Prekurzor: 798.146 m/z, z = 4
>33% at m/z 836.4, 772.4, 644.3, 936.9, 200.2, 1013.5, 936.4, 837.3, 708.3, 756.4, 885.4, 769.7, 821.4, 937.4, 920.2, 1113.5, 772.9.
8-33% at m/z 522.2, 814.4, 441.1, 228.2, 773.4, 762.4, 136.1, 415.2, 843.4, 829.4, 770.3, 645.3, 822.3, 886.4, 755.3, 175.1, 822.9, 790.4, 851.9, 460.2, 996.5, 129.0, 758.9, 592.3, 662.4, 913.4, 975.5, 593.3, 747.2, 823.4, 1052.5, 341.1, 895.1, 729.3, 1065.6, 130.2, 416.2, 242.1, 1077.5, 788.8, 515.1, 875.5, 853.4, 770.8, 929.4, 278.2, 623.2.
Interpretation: NLTYGQIMHEHLTYLGLQQIQWM(ox)AER
Posterior probability: 0.90
PTMs: oxidation on M23 | Molecular formula: C142H217N39O41S2 | Calculated monoisotopic mass: 3188.5536 Da | Matched intensity: 29% | Bonds covered: 9 of 25 | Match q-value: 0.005 | Source protein: C-methyltransferase (Tery_2265, Q112T1) | Residues: 217-242 | Order not fixed by the main ion series: N1-L2, T3-I7, M8-T13, Y14-G16, L17-Q18, Q19-I20, M23-E25
Identified fragments: {"imm. Y": 136.1, "y1": 175.1, "a2": 200.2, "b2": 228.2, "y4": 522.2, "y5": 708.3, "b13^2": 770.3, "b7-18": 772.4, "b7": 790.4, "y6": 836.4, "y6 iso1": 837.3, "b16^2": 936.9, "y8": 1077.5}

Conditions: In terms of species, the sample is from Trichodesmium erythraeum IMS101. Experimental condition: strain: IMS101. Cleaved with trypsin. Measurements were performed with Orbitrap Fusion as the instrument. Low-resolution MS/MS; allow 0.5 m/z on fragment masses.